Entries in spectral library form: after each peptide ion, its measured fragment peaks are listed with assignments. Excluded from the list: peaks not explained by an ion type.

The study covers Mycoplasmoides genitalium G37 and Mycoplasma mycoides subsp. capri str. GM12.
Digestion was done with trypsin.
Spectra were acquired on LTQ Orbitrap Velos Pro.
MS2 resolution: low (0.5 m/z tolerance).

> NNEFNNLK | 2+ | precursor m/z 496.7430
212.1 9 b2-NH3
229.1 21 b2
341.2 10 b3-NH3
358.2 23 b3
359.2 6 b3 M+1
439.7 10 y7++
488.3 100 y4
489.5 13 y4 M+1
635.5 68 y5
636.5 24 y5 M+1
746.6 7 y6-H2O
764.5 65 y6
765.6 29 y6 M+1
Certainty: near certain, 98%